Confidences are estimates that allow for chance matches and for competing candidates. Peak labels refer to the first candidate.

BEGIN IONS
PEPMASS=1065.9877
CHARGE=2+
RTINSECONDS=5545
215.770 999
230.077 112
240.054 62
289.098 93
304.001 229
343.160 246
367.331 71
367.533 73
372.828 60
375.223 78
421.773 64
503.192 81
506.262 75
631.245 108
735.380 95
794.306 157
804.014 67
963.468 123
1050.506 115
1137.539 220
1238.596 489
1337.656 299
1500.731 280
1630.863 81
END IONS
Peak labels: 230.077 is b2, 289.098 is C(cam)Q internal, 343.160 is b3, 375.223 is y3, 503.192 is b4, 506.262 is y4, 631.245 is b5, 735.380 is y6, 794.306 is b6, 963.468 is y8, 1050.506 is y9, 1137.539 is y10, 1238.596 is y11, 1337.656 is y12, 1500.731 is y13
Sequence: NDLC(cam)QYVTSSDLTQMLDK
Chance of being right: 99%
Calculated mass: 2129.9609 Da | Error: -0.0 ppm | Intensity explained: 60% | Backbone bonds with an ion: 12 of 17 | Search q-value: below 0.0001 | Source protein: Histamine N-methyltransferase (HNMT, Q58DV7) | Neutral mass: 2129.961 Da | Stretches of unproven order: N1-D2, D11-L12, T13-Q14, L16-K18

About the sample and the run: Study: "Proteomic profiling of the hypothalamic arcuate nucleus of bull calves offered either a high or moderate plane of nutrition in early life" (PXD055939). Taxonomy: Bos taurus. Experimental condition: material: hypothalamic arcuate nucleus. Digestion enzyme: trypsin. Acquisition details: instrument Q Exactive HF, fragmentation HCD.